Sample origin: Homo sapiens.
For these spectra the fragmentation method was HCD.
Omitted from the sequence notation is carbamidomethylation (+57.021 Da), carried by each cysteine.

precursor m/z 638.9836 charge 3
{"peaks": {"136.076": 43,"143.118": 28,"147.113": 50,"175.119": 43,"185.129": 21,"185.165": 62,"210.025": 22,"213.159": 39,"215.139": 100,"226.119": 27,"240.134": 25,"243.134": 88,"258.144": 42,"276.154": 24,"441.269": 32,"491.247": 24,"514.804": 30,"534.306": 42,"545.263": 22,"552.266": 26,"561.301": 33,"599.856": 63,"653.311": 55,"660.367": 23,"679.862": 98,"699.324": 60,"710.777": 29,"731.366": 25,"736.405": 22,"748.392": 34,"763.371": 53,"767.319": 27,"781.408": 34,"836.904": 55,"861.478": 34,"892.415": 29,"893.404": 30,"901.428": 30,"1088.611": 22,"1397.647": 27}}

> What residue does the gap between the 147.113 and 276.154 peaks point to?
The gap amounts to 129.041; the matching residue is glutamate (E) at residue mass 129.043.

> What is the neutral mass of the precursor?
1913.929 Da, which is the difference m/z − 1.00728 multiplied by 3.

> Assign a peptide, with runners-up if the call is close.
IEFKTEADAEKTFEEK
Reliability: 99%

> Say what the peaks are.
147.113  y1
215.139  a2
243.134  b2
258.144  y2-H2O
276.154  y2
491.247  y8++
552.266  y4
653.311  y5
699.324  y12++
731.366  b6-NH3
748.392  b6
763.371  y13++
781.408  y6
836.904  y14++
892.415  y15-H2O++
901.428  y15++
1397.647  y12

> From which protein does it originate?
Nucleolin (NCL, P19338), residues 434 to 449.

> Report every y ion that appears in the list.
y1, y2, y4, y5, y6, y8, y12, y13, y14 and y15.

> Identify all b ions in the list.
b2 and b6.